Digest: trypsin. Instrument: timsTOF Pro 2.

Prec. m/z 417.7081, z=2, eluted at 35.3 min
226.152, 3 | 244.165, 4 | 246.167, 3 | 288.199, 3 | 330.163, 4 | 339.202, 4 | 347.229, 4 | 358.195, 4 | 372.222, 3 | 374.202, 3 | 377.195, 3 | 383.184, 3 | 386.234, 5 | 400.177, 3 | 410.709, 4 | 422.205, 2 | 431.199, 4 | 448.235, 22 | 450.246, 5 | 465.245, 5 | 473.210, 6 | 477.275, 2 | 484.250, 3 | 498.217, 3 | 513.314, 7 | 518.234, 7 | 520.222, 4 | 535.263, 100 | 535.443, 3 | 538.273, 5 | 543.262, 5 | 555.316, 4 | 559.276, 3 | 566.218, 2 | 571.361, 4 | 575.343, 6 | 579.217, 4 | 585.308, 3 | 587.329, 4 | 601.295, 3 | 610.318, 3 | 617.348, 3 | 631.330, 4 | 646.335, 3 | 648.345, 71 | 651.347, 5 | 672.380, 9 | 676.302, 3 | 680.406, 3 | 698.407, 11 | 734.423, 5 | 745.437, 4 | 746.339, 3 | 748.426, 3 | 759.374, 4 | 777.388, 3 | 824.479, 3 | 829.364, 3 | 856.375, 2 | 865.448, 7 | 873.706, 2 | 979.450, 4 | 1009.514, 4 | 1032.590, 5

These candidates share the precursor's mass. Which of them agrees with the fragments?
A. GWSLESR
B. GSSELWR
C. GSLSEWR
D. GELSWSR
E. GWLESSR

D
Compare the matched b and y ions: 1 for A, 1 for B, 1 for C, 4 for D and 1 for E.

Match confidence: probable, 95%
Fragment ions: 330.163 (int(ELS)); 431.199 (y3-NH3+); 448.235 (y3+); 518.234 (y4-NH3+); 535.263 (y4+); 631.330 (y5-NH3+); 648.345 (y5+); 759.374 (y6-H2O+); 777.388 (y6+)